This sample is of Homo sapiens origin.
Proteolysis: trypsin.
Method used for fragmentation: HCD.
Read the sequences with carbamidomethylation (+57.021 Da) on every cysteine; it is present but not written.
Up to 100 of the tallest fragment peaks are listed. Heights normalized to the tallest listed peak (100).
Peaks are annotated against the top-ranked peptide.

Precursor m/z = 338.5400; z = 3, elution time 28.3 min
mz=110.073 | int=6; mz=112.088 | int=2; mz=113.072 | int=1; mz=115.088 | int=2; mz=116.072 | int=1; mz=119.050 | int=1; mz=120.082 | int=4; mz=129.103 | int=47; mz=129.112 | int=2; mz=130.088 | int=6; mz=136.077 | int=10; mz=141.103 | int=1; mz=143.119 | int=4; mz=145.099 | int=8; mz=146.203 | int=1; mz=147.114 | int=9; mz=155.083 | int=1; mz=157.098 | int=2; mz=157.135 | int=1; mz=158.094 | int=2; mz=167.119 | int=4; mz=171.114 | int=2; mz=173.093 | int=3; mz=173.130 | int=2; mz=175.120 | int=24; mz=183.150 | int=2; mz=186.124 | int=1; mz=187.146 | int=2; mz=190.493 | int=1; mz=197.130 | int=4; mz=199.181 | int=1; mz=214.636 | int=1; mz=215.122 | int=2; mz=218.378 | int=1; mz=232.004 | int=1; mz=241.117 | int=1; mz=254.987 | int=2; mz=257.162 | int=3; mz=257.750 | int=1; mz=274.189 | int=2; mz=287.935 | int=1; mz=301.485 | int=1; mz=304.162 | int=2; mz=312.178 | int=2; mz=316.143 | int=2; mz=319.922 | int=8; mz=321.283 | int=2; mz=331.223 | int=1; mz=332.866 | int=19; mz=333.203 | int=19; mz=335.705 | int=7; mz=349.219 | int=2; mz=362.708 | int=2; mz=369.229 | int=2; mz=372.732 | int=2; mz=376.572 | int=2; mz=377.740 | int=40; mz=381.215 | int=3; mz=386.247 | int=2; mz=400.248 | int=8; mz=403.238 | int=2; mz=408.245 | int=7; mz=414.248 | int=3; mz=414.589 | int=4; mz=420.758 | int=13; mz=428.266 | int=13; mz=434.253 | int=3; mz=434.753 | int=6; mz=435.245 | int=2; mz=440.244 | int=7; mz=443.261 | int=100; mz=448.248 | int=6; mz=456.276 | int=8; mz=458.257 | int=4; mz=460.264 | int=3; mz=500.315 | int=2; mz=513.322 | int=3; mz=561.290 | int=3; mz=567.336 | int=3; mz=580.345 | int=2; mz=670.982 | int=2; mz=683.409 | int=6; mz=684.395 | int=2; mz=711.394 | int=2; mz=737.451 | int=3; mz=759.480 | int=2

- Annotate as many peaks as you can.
  y1 at 175.120 | y2 at 274.189 | y4 at 428.266 | y4^2+ at 214.636 | y7^2+ at 377.740 | y8^2+ at 443.261 | b6 at 683.409 | y1-17 at 158.094 | y2-17 at 257.162 | y5-17 at 567.336 | y7-17 at 737.451 | y7-17^2+ at 369.229 | y8-17^2+ at 434.753 | b6-18^2+ at 333.203 | precursor-17^3+ at 332.866 | int. GV-28 at 129.103 | int. GL-28 at 143.119 | int. PG at 155.083 | int. GV at 157.098 | int. GL at 171.114 | int. MGLR at 458.257 | imm(R-17) at 112.088

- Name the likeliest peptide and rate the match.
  {"KMGLRPGVR": "99%"}

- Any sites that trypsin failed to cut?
  1, after K1.

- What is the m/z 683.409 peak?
  m/z 683.409 represents b6, namely the first 6 residues (KMGLRP), charge 1+.

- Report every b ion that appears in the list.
  b6.